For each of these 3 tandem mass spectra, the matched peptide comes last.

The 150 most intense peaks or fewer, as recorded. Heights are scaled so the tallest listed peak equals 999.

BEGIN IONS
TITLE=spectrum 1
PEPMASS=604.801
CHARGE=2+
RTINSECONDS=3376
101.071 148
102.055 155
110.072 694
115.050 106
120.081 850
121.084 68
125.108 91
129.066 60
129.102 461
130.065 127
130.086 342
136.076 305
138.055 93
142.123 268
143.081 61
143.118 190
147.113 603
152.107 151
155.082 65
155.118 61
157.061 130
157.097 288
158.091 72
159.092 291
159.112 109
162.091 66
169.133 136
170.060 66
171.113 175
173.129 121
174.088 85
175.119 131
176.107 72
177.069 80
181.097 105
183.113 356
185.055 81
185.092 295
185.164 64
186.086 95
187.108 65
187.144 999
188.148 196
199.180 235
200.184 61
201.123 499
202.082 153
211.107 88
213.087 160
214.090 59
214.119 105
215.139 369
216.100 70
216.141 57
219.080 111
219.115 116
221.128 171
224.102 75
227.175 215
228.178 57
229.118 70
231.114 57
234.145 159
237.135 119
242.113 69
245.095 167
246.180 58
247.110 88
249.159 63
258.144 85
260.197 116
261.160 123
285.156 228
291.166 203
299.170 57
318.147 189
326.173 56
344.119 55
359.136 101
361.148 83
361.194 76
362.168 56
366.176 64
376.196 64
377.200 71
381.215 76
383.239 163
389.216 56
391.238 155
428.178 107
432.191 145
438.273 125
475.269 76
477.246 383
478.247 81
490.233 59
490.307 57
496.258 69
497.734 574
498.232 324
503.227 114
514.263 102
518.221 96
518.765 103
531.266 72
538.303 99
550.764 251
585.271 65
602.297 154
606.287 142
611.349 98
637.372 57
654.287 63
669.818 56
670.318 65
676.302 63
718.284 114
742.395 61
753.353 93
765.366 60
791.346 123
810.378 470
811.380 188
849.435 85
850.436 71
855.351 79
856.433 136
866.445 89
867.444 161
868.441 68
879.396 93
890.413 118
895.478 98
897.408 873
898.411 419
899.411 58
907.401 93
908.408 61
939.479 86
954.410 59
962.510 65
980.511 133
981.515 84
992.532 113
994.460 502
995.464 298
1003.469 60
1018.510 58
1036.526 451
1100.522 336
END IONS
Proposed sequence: LTPSGFEWGSK (near certain)
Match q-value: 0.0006
Residues the ladder does not order: L1-T2, F6-E7
Matched peaks:
mz,ion
102.055,E immonium
120.081,F immonium
121.084,F immonium isotope
129.102,y1-H2O
130.086,y1-NH3
147.113,y1
159.092,W immonium
187.144,a2
188.148,a2 isotope
215.139,b2
216.141,b2 isotope
224.102,internal-PSG-H2O
234.145,y2
242.113,internal-PSG
291.166,y3
381.215,b4-H2O
477.246,y4
478.247,y4 isotope
497.734,y9++
498.232,y9++ isotope
518.221,internal-PSGFE
753.353,y6
810.378,y7
811.380,y7 isotope
879.396,y8-H2O
897.408,y8
898.411,y8 isotope
899.411,y8 2nd isotope
994.460,y9
995.464,y9 isotope

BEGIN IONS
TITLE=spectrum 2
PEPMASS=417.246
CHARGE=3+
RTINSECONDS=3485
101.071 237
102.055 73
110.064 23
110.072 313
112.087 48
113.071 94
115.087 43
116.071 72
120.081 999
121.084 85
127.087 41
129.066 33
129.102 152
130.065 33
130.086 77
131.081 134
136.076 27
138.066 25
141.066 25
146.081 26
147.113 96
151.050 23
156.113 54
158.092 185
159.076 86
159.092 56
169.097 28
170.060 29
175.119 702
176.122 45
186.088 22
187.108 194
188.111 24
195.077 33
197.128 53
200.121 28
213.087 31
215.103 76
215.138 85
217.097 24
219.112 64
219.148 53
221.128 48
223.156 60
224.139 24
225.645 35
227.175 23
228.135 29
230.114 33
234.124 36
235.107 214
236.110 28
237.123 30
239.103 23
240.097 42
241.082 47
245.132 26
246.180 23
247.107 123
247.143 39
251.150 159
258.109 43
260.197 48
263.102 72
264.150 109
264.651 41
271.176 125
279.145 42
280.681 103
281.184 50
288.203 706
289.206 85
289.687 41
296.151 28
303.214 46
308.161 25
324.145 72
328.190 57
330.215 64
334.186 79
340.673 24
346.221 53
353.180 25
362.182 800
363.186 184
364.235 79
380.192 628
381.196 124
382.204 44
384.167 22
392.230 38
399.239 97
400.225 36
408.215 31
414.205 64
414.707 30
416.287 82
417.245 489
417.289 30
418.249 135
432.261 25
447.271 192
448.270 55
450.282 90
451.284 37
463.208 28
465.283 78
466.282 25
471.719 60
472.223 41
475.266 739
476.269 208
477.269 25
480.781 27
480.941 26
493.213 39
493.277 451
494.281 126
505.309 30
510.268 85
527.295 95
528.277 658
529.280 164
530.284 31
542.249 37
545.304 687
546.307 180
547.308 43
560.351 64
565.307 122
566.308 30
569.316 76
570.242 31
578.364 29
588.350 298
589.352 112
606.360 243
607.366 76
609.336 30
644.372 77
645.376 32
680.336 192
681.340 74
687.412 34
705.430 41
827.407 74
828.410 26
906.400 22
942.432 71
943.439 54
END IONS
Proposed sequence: EIHLLVQELR (near certain)
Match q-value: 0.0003
Residues the ladder does not order: E1-H3, Q7-E8
Matched peaks:
mz,ion
101.071,Q immonium
102.055,a1
110.072,H immonium
112.087,R-NH3 immonium
158.092,y1-NH3
175.119,y1
176.122,y1 isotope
200.121,y3-H2O++
215.138,a2
223.156,internal-IH-CO
227.175,internal-LL
228.135,internal-VQ
230.114,internal-QE-CO
240.097,internal-QE-H2O
247.143,b4++
251.150,internal-IH
258.109,internal-QE
264.150,y4-H2O++
264.651,y4-H2O++ isotope
271.176,y2-NH3
288.203,y2
289.206,y2 isotope
362.182,b3-H2O
363.186,b3-H2O isotope
364.235,internal-IHL
380.192,b3
381.196,b3 isotope
399.239,y3-H2O
417.245,precursor+++
465.283,a4
466.282,a4 isotope
475.266,b4-H2O
476.269,b4-H2O isotope
477.269,b4-H2O 2nd isotope
493.277,b4
494.281,b4 isotope
527.295,y4-H2O
528.277,y4-NH3
529.280,y4-NH3 isotope
530.284,y4-NH3 2nd isotope
545.304,y4
546.307,y4 isotope
547.308,y4 2nd isotope
578.364,a5
588.350,b5-H2O
589.352,b5-H2O isotope
606.360,b5
607.366,b5 isotope
644.372,y5
645.376,y5 isotope
687.412,b6-H2O
705.430,b6

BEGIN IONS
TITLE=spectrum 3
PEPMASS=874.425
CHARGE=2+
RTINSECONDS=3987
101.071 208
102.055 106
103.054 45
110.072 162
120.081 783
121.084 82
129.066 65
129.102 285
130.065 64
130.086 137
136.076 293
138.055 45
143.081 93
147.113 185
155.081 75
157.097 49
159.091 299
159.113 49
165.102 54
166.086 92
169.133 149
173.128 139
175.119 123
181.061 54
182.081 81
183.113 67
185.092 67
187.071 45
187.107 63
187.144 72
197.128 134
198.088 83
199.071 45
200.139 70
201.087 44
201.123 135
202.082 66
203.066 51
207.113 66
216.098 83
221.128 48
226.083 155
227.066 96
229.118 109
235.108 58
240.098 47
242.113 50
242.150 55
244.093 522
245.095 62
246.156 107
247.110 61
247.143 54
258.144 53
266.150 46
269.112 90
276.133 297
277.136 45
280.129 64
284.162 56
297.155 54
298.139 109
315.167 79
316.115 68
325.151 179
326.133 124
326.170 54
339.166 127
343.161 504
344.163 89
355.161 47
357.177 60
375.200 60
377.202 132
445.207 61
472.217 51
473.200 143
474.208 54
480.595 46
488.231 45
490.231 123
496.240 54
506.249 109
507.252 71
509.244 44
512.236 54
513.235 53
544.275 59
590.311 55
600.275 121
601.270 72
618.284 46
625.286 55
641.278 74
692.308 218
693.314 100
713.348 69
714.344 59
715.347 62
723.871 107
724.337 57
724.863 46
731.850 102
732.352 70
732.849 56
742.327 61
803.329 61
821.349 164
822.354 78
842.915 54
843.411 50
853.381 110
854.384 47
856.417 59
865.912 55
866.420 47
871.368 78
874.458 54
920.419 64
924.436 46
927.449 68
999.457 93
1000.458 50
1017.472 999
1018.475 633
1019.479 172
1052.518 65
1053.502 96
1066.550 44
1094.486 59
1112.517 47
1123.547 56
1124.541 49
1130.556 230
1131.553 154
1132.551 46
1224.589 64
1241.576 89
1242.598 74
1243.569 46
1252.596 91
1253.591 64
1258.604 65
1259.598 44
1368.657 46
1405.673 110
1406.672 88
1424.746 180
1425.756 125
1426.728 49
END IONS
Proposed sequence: QDVFQLPVEGEETEK (near certain)
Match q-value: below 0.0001
Residues the ladder does not order: Q1-D2, G10-E11, T13-E14
Matched peaks:
mz,ion
101.071,a1
102.055,E immonium
120.081,F immonium
121.084,F immonium isotope
129.102,y1-H2O
130.086,y1-NH3
147.113,y1
169.133,internal-PV-CO
187.071,internal-EG
197.128,internal-PV
201.123,internal-VE-CO
216.098,a2
226.083,b2-H2O
227.066,b2-NH3
229.118,internal-VE
242.150,internal-QL
244.093,b2
245.095,b2 isotope
247.143,internal-VF
258.144,y2-H2O
276.133,internal-FQ
277.136,internal-FQ isotope
315.167,a3
316.115,internal-EGE
325.151,b3-H2O
326.133,b3-NH3
326.170,internal-PVE
343.161,b3
344.163,b3 isotope
375.200,internal-VFQ
377.202,y3
472.217,b4-H2O
473.200,b4-NH3
474.208,b4-NH3 isotope
488.231,y4-H2O
490.231,b4
506.249,y4
507.252,y4 isotope
509.244,y9++
512.236,internal-PVEGE
600.275,b5-H2O
618.284,b5
641.278,internal-PVEGEE
692.308,y6
693.314,y6 isotope
821.349,y7
822.354,y7 isotope
865.912,precursor-NH3++
866.420,precursor-NH3++ isotope
920.419,y8
999.457,y9-H2O
1000.458,y9-H2O isotope
1017.472,y9
1018.475,y9 isotope
1019.479,y9 2nd isotope
1130.556,y10
1131.553,y10 isotope
1132.551,y10 2nd isotope
1224.589,b11-H2O
1241.576,y11-NH3
1242.598,b11
1258.604,y11
1259.598,y11 isotope
1405.673,y12
1406.672,y12 isotope

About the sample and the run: The sample under study is from Drosophila melanogaster. Enzyme: trypsin. Fragmentation by HCD; spectra measured on Q Exactive.